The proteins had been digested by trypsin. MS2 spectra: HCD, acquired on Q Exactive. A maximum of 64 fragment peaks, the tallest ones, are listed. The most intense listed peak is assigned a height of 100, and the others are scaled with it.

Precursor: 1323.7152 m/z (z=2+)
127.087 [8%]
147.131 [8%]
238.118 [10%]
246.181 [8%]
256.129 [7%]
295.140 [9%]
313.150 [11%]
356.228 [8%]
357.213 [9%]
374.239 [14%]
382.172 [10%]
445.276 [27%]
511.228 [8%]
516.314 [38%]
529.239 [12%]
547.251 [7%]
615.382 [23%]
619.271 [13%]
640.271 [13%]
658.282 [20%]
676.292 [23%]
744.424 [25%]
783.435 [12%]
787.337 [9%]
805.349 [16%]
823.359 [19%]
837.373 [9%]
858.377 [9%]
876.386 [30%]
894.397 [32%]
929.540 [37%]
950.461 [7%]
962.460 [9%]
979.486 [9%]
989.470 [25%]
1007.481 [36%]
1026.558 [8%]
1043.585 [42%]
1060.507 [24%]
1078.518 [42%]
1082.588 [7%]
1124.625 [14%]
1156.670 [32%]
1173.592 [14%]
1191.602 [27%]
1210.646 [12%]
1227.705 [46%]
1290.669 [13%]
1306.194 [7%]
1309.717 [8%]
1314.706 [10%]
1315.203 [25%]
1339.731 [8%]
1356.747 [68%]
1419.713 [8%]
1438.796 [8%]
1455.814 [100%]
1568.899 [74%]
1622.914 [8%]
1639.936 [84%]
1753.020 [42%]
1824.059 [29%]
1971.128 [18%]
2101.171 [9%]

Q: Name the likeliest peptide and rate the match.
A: GPGTSFEFALAIVEALNGKEVAAQVK
Match probability: 98%
Close rivals: nothing close

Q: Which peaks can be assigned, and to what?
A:
| m/z | ion |
|---|---|
| 127.087 | a2 |
| 238.118 | PGT-H2O internal |
| 246.181 | y2 |
| 256.129 | PGT internal |
| 295.140 | b4-H2O |
| 313.150 | b4 |
| 356.228 | y3-H2O |
| 357.213 | y3-NH3 |
| 374.239 | y3 |
| 382.172 | b5-H2O |
| 445.276 | y4 |
| 516.314 | y5 |
| 529.239 | b6-H2O |
| 547.251 | b6 |
| 615.382 | y6 |
| 619.271 | PGTSFE internal |
| 658.282 | b7-H2O |
| 676.292 | b7 |
| 744.424 | y7 |
| 805.349 | b8-H2O |
| 823.359 | b8 |
| 876.386 | b9-H2O |
| 894.397 | b9 |
| 929.540 | y9 |
| 979.486 | a10 |
| 989.470 | b10-H2O |
| 1007.481 | b10 |
| 1026.558 | y10-NH3 |
| 1043.585 | y10 |
| 1060.507 | b11-H2O |
| 1078.518 | b11 |
| 1156.670 | y11 |
| 1173.592 | b12-H2O |
| 1191.602 | b12 |
| 1227.705 | y12 |
| 1290.669 | b13 |
| 1314.706 | prec-H2O(2+) |
| 1315.203 | prec-NH3(2+) |
| 1339.731 | y13-NH3 |
| 1356.747 | y13 |
| 1419.713 | b14 |
| 1438.796 | y14-NH3 |
| 1455.814 | y14 |
| 1568.899 | y15 |
| 1622.914 | y16-NH3 |
| 1639.936 | y16 |
| 1753.020 | y17 |
| 1824.059 | y18 |
| 1971.128 | y19 |

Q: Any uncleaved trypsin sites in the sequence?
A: It contains 1, located after K19.

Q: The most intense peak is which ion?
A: The annotation at m/z 1455.814 is y14, which stands for the last 14 residues (VEALNGKEVAAQVK), charge 1+.